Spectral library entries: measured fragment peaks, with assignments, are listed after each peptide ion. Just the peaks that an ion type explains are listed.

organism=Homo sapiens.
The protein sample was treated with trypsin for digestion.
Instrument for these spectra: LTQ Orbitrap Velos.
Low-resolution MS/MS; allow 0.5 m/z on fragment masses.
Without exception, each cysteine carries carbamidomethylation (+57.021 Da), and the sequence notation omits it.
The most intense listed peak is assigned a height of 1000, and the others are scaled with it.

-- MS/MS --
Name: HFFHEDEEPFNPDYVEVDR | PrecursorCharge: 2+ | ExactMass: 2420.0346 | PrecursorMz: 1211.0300
Mass | intensity | label
---: | ---: | ---:
389.26 | 94 | y3
518.09 | 93 | y4
780.40 | 362 | y6
781.30 | 98 | y6 M+1
895.40 | 101 | y7
924.16 | 96 | b7-H2O
942.25 | 292 | b7
974.45 | 294 | y8-H2O
992.39 | 464 | y8
993.29 | 205 | y8 M+1
1043.42 | 96 | a8
1069.09 | 198 | y17++
1071.41 | 1000 | b8
1072.34 | 528 | b8 M+1
1106.30 | 130 | y9
1140.39 | 152 | a9
1297.52 | 83 | b10-H2O
1350.59 | 927 | y11
1412.59 | 124 | b11-NH3
1429.39 | 775 | b11
1430.36 | 116 | b11 M+1
1590.67 | 164 | y13-H2O
1723.51 | 313 | y14
Estimated confidence: 99%